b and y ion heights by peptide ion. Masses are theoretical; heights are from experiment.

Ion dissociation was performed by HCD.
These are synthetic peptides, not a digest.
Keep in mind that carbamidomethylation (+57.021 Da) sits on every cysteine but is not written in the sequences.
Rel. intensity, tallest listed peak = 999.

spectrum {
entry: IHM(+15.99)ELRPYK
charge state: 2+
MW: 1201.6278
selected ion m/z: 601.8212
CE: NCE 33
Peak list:
147.113 = 130 "y1", 251.150 = 899 "b2", 310.176 = 40 "y2", 398.186 = 40 "b3", 407.229 = 140 "y3", 527.228 = 40 "b4"
528.768 = 50 "b8 2+", 545.279 = 999 "y8 2+", 563.330 = 70 "y4", 640.312 = 30 "b5", 676.414 = 140 "y5", 796.413 = 70 "b6"
805.457 = 250 "y6", 893.466 = 40 "b7", 952.492 = 629 "y7"
}

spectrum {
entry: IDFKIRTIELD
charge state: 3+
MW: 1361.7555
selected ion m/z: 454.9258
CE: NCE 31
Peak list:
134.045 = 999 "y1", 229.118 = 320 "b2", 247.129 = 150 "y2", 376.187 = 40 "b3", 387.237 = 30 "b6 2+", 437.761 = 110 "b7 2+"
494.303 = 140 "b8 2+", 504.282 = 40 "b4", 558.824 = 729 "b9 2+", 567.830 = 30 "y9 2+", 615.366 = 90 "b10 2+", 625.343 = 70 "y10 2+"
746.404 = 40 "y6", 773.467 = 20 "b6", 859.488 = 50 "y7", 874.515 = 80 "b7", 987.583 = 50 "y8", 1116.641 = 290 "b9"
}

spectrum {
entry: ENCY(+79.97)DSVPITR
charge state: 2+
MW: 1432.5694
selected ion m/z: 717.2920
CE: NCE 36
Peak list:
175.119 = 170 "y1", 244.093 = 20 "b2", 276.167 = 80 "y2", 389.251 = 40 "y3", 486.303 = 999 "y4", 585.372 = 100 "y5"
672.404 = 210 "y6", 787.431 = 260 "y7", 1030.460 = 100 "y8", 1190.491 = 50 "y9"
}

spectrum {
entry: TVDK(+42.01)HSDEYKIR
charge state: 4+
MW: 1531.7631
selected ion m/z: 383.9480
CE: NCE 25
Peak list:
175.119 = 30 "y1", 201.123 = 60 "b2", 208.653 = 10 "y3 2+", 288.203 = 110 "y2", 290.184 = 200 "y4 2+", 316.150 = 10 "b3"
349.845 = 30 "y8 3+", 354.706 = 40 "y5 2+", 406.547 = 210 "y9 3+", 412.219 = 20 "y6 2+", 416.298 = 100 "y3", 444.890 = 999 "y10 3+"
455.735 = 120 "y7 2+", 477.912 = 509 "y11 3+", 524.265 = 290 "y8 2+", 579.361 = 40 "y4", 609.317 = 70 "y9 2+", 666.831 = 180 "y10 2+"
708.404 = 10 "y5", 823.431 = 20 "y6", 910.463 = 20 "y7"
}

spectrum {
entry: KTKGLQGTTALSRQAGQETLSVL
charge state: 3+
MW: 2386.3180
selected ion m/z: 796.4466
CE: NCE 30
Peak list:
132.102 = 104 "y1", 230.150 = 62 "b2", 231.170 = 354 "y2", 318.202 = 83 "y3", 358.245 = 62 "b3", 493.785 = 62 "b10 2+"
550.327 = 146 "b11 2+", 656.409 = 125 "b6", 671.894 = 166 "b13 2+", 735.923 = 166 "b14 2+", 771.442 = 603 "b15 2+", 799.952 = 333 "b16 2+"
863.982 = 791 "b17 2+", 928.503 = 999 "b18 2+", 979.027 = 708 "b19 2+", 986.563 = 62 "b10", 1035.569 = 541 "b20 2+", 1079.085 = 708 "b21 2+"
1079.595 = 583 "y21 2+", 1128.619 = 125 "b22 2+"
}

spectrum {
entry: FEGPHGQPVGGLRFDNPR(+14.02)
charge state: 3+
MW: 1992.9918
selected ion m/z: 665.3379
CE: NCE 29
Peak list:
189.135 = 58 "y1", 277.118 = 58 "b2", 286.187 = 19 "y2", 334.140 = 58 "b3", 400.230 = 173 "y3", 523.281 = 38 "y9 2+"
568.251 = 96 "b5", 621.341 = 596 "y11 2+", 625.273 = 38 "b6", 685.370 = 115 "y12 2+", 713.881 = 999 "y13 2+", 753.331 = 154 "b7"
782.411 = 307 "y14 2+", 797.892 = 192 "b15 2+", 830.937 = 134 "y15 2+", 859.448 = 596 "y16 2+", 923.969 = 96 "y17 2+"
}